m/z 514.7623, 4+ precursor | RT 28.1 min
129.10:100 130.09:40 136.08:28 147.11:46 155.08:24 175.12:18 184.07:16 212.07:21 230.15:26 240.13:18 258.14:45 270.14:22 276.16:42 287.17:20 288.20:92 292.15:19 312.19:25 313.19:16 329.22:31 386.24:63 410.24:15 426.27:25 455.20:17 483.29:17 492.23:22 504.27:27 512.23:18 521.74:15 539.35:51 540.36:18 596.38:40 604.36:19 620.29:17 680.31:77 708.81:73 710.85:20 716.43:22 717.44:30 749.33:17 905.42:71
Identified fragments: 129.10: y1-H2O+ | 680.31: y12++ | 905.42: y8+ | 386.24: b3+ | 147.11: y1+ | 258.14: y2-H2O+ | 276.16: y2+ | 130.09: y1-NH3+ | 596.38: b5+ | 136.08: imm Y | 312.19: int. PLT | 155.08: int. PG | 270.14: b2-NH3+ | 492.23: y4+ | 287.17: b2+ | 512.23: int. PGYHG | 455.20: int. PGYH | 620.29: y5+ | 749.33: y6+ | 483.29: b4+ | 521.74: y9++
Proposed sequence: [Carbamidomethyl]-TKVPLTPGYHGVEQSEEK
Match probability: 0.35
Alternative assignments: TK[Carbamidomethyl]VPLTPGYHGVEQSEEK, probability 0.35
Measured neutral mass: 2055.020 Da

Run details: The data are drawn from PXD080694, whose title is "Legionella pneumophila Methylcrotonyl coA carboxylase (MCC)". The study's record names Legionella pneumophila subsp. pneumophila and Legionella pneumophila subsp. pneumophila str. Philadelphia 1. Conditions of this sample: strain: Philadelphia 1 (ATCC 33152); extract: StrepXT affinity purification, SDS-PAGE gel band. Protease: trypsin. Acquisition was done on Orbitrap Exploris 240.